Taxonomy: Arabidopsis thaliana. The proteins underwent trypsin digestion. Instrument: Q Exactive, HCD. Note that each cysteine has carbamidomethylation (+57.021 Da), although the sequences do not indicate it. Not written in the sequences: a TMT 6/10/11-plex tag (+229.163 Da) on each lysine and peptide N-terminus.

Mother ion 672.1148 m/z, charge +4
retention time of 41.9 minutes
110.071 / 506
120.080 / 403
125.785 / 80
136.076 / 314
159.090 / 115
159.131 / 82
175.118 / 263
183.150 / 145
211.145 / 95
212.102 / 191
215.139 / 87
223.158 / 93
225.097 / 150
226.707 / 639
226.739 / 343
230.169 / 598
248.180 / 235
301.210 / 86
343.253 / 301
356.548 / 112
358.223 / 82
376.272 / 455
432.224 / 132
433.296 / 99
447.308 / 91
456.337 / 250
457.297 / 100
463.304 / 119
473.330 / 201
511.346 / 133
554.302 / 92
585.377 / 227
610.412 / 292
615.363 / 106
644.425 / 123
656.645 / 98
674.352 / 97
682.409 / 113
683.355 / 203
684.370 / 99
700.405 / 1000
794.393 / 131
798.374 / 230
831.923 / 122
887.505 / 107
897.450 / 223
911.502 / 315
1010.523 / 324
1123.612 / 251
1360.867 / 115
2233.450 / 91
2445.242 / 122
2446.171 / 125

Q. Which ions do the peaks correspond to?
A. 175.118 (y_1+), 554.302 (y_4+), 798.374 (y_6+), 1010.523 (y_8+), 1123.612 (y_9+), 674.352 (y_11++), 343.253 (b_1+), 456.337 (b_2+), 585.377 (b_3+), 700.405 (b_4+), 911.502 (b_6+), 212.102 (int(PN)), 215.139 (int(LT)), 225.097 (int(SH)), 463.304 (int(HLLV)), 110.071 (Imm-H), 230.169 (cleaved tag)

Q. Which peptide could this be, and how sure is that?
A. LIEDPNLTNVSHLLVDEIHER
How sure: firm
Next best: none found